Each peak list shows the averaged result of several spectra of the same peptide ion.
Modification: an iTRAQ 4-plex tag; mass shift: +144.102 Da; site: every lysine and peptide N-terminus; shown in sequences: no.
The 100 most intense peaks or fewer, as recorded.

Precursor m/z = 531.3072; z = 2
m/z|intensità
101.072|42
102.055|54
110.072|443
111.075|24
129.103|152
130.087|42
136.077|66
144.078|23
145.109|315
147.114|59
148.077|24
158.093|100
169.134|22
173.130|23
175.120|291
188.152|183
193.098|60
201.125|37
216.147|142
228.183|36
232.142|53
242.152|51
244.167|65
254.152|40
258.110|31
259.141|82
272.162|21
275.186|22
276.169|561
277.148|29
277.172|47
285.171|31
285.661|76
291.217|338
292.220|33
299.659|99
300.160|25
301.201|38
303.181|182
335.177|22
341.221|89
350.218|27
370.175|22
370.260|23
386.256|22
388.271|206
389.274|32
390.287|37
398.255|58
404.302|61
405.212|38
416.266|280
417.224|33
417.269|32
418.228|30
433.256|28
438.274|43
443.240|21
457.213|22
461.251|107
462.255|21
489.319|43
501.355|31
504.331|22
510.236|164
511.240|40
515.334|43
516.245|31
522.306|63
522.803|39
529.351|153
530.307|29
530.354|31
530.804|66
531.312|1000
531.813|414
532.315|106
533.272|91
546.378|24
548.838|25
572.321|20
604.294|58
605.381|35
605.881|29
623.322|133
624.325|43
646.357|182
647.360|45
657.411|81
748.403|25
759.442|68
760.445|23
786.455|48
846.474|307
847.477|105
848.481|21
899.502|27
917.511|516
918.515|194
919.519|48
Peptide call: ASILQETR (confident, 99%)
Calculated mass: 1060.5999 Da
Bond coverage: 7 of 7
Annotation: Imm-Q 101.072; Imm-E 102.055; tag ion 145.109; y1-NH3 158.093; int. SI-CO 173.130; y1 175.120; a1 188.152; int. SI 201.125; b1 216.147; int. LQ 242.152; int. QE 258.110; y2-NH3 259.141; a2 275.186; y2 276.169; y2 isotope 277.172; b2-H2O 285.171; b2 303.181; a3 388.271; a3 isotope 389.274; b3-H2O 398.255; y3 405.212; b3 416.266; b3 isotope 417.269; a4 501.355; y4-NH3 516.245; precursor-H2O^2 522.306; precursor-H2O^2 isotope 522.803; b4 529.351; b4 isotope 530.354; precursor^2 531.312; precursor^2 isotope 531.813; precursor^2 2nd isotope 532.315; y4 533.272; y5 646.357; y5 isotope 647.360; b5 657.411; y6 759.442; y6 isotope 760.445; b6 786.455; y7 846.474; y7 isotope 847.477; y7 2nd isotope 848.481

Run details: This one is from Plasmodium falciparum. Dissociation method: HCD.